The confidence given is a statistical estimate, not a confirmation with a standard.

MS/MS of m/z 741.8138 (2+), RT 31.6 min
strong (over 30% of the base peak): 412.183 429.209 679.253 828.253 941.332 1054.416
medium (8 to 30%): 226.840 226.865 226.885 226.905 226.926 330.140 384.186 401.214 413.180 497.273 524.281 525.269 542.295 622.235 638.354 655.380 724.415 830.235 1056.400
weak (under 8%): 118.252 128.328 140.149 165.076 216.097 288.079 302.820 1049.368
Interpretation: SGANVLIC(mmts)GPN(deam)GC(mmts)GK (85%)
PTMs: methylthio (MMTS) blocking on C8, deamidation on N11 and methylthio (MMTS) blocking on C13; Error: -0.3 ppm; Taxon: Homo sapiens; Observed mass: 1481.613 Da
Peaks accounted for:
  622.24 y6
  679.25 y7 +G
  828.25 y8 +C(mmts)
  941.33 y9 +I
  1054.42 y10 +L
  216.10 b3 +SGA
  330.14 b4 +N
  429.21 b5 +V
  542.30 b6 +L
  655.38 b7 +I
  412.18 b5-NH3
  524.28 b6-H2O
  525.27 b6-NH3
  638.35 b7-NH3
  401.21 a5

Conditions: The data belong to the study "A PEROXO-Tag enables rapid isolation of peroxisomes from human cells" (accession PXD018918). Biological source: Homo sapiens. Sample conditions: strain: HEK293T; material: peroxisome immunoprecipitate; extract: anti-HA immunoprecipitation (PEROXO-IP); pool: Control-PEROXO and HA-PEROXO cells combined, high pH fractionated. Peptides were generated by digestion with trypsin. Run on Q Exactive HF-X, fragmented with HCD.